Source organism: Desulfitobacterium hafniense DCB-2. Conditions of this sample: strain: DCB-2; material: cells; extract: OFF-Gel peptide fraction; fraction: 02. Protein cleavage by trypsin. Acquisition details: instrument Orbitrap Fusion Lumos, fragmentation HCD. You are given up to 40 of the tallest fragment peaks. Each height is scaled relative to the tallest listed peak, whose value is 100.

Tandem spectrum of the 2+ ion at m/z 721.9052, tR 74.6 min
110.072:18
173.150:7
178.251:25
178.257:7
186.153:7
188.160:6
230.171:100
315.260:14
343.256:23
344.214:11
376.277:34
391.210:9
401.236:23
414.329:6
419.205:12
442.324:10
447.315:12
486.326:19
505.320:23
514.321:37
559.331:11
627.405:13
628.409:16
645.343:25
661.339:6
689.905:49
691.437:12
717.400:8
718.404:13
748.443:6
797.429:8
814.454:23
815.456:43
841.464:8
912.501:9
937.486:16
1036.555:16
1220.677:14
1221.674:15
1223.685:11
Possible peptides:
1) [TMT6plex]-LVGM[Oxidation]YEEK[TMT6plex] (high)
Matched intensity: 41%; Bonds covered: 5 of 7; From protein: Glutamate mutase epsilon subunit (glmE, Q24SG9); Protein's organism: Desulfitobacterium hafniense; Precursor neutral mass: 1441.796 Da
Matched peaks: intact tag at 230.17, a1 at 315.26, b1 at 343.26, y1 at 376.28, a2 at 414.33, b2 at 442.32, y2 at 505.32, p-CH4SO++ at 689.91, y4 at 797.43, y6-CH4SO at 937.49, y7-CH4SO at 1036.56
Likely co-fragmented peptide: [TMT6plex]-NGIIPPDEK[TMT6plex] [z=2] - b2 at 401.24, b3 at 514.32, b4 at 627.41, y4 at 717.40, y5 at 814.45